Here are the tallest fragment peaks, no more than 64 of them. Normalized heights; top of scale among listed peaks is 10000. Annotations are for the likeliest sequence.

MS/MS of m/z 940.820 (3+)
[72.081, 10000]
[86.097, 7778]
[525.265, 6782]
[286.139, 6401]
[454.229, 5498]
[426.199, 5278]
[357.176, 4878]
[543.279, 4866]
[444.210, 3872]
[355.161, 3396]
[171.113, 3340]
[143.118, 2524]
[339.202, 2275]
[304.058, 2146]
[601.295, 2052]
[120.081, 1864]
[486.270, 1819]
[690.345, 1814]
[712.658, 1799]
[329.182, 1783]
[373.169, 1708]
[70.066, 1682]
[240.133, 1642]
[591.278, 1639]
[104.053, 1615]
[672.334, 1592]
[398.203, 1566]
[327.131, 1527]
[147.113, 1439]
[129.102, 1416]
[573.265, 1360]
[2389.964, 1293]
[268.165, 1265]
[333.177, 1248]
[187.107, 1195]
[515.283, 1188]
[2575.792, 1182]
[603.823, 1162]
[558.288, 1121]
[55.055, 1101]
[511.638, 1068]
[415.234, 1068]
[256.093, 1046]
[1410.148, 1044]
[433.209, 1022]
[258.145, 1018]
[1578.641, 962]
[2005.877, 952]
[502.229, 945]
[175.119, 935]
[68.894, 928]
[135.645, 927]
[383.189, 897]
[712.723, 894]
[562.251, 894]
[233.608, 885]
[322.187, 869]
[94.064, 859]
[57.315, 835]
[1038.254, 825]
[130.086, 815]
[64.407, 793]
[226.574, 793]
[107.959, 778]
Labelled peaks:
* 147.113 = y1
* 333.177 = y3
* 171.113 = b2
* 286.139 = b3
* 357.176 = b4
* 444.210 = b5
* 543.279 = b6
* 690.345 = b7
* 129.102 = y1-18
* 130.086 = y1-17
* 355.161 = y6-17^2
* 454.229 = y8-17^2
* 426.199 = b5-18
* 525.265 = b6-18
* 672.334 = b7-18
* 143.118 = a2
* 258.145 = a3
* 329.182 = a4
* 515.283 = a6
* 187.107 = SV internal
* 373.169 = DASV internal
* 70.066 = Imm-P
* 72.081 = Imm-V
* 86.097 = Imm-L/I
* 104.053 = Imm-M
* 120.081 = Imm-F
Ranked matches:
1. VADASVFPLIPDC[Carbamidomethyl]RIQNVVYMVGEK (90%)
Mods: carbamidomethylation on C13; Molecular formula: C126H202N32O37S2; Calculated mass: 2819.4350 Da; Share of listed intensity explained: 65%; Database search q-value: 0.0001

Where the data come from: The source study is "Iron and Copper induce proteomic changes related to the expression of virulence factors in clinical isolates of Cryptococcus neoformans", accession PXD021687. Taxon: Cryptococcus neoformans VNI. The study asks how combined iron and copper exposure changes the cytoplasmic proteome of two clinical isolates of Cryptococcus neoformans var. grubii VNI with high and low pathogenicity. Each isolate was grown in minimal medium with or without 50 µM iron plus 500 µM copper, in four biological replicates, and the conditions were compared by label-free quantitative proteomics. Sample details: strain: clinical isolate 2807 (VNI); material: cytoplasmic protein extract of yeast cells; medium: minimal medium. The proteins were cleaved with trypsin. Acquisition instrument: Q Exactive HF.